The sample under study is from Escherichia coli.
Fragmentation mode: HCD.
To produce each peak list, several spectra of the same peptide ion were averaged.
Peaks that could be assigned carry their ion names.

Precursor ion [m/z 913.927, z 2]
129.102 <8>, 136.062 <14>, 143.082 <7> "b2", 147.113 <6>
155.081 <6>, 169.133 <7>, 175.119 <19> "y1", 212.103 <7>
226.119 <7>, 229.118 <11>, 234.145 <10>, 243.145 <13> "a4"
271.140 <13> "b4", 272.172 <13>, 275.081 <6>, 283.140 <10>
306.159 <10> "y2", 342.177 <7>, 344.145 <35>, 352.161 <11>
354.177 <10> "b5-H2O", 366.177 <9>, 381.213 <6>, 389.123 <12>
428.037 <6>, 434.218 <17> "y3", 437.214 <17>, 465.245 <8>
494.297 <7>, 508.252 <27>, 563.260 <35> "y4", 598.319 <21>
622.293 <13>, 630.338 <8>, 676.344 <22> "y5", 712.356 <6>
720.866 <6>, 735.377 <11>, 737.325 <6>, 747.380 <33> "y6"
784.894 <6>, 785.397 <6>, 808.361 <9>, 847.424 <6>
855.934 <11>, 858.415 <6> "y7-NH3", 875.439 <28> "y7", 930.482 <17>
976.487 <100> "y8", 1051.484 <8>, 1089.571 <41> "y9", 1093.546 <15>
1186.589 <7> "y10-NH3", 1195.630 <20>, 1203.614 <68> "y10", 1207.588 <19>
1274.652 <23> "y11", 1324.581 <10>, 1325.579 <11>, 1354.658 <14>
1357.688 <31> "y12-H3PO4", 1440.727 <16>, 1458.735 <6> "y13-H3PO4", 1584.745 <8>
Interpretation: AAGATT(ph)ANITQAIEQMR
Chance of being right: 65%
Not ruled out: AAGAT(ph)TANITQAIEQMR (confidence 35%)
Protein match: Chaperone protein ClpB (clpB, P63284); Residues: 128-144